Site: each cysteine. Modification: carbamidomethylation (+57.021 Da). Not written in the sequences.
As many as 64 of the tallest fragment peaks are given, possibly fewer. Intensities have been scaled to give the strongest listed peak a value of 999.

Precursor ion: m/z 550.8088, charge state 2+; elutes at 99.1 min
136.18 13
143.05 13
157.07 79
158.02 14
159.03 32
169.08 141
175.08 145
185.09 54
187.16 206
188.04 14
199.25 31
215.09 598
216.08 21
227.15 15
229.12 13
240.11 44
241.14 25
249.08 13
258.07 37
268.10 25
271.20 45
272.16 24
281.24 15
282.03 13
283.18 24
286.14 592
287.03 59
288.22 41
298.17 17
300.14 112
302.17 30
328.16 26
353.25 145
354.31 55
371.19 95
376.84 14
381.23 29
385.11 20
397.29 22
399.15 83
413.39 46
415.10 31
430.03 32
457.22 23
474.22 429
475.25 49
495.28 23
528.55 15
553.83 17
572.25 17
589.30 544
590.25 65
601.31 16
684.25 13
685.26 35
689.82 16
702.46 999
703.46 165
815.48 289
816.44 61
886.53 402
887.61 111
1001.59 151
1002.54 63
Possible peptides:
1. VDALIDWLR, probability 99%
Modifications: none
Elemental formula: C51H81N13O14
Mass error: +0.4 ppm
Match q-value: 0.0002
Precursor neutral mass: 1099.603 Da
Order not fixed by the main ion series: none
Ion assignments:
m/z 175.08: y1
m/z 288.22: y2
m/z 474.22: y3
m/z 589.30: y4
m/z 702.46: y5
m/z 815.48: y6
m/z 886.53: y7
m/z 1001.59: y8
m/z 215.09: b2
m/z 286.14: b3
m/z 399.15: b4
m/z 157.07: y1-18
m/z 271.20: y2-17
m/z 457.22: y3-17
m/z 685.26: y5-17
m/z 268.10: b3-18
m/z 381.23: b4-18
m/z 495.28: b5-17
m/z 187.16: a2
m/z 258.07: a3
m/z 371.19: a4
m/z 159.03: W immonium
m/z 475.25: y3 13C
m/z 590.25: y4 13C
m/z 703.46: y5 13C
m/z 816.44: y6 13C
m/z 887.61: y7 13C
m/z 1002.54: y8 13C

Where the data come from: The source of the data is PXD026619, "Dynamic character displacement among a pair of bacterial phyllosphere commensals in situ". Species listed for the study: Rhizobium sp. Leaf68 and Sphingomonas sp. Leaf257. Protease for the digest: trypsin. Fragment spectra were generated by HCD and measured on Orbitrap Fusion. Low-resolution MS/MS; allow 0.5 m/z on fragment masses.